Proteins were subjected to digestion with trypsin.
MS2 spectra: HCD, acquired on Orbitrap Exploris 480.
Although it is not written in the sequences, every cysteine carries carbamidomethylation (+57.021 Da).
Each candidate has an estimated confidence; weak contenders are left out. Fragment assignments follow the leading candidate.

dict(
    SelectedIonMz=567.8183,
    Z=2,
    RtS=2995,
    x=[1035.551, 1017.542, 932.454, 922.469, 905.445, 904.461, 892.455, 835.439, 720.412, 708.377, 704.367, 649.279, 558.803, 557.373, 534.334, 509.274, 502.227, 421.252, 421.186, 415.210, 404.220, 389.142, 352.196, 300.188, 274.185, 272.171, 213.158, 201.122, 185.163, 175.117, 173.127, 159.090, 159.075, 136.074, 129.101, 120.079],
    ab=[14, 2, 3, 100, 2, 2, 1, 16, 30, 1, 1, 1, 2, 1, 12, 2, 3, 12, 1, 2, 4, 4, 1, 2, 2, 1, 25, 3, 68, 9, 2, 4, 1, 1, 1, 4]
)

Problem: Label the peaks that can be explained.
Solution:
- 922.469: y7
- 185.163: a2
- 720.412: y5
- 213.158: b2
- 835.439: y6
- 1035.551: y8
- 421.252: y3
- 534.334: y4
- 175.117: y1
- 159.090: imm. W
- 120.079: imm. F
- 389.142: internal SDW
- 201.122: internal LS
- 502.227: internal LSDW
- 274.185: y2
- 904.461: y7-H2O
- 509.274: y8-H2O++
- 415.210: b4
- 300.188: b3
- 173.127: internal LS-CO
- 558.803: prec-H2O++
- 905.445: y7-NH3
- 1017.542: y8-H2O
- 352.196: y5-NH3++

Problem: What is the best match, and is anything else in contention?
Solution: VLSDWIFVR [99%]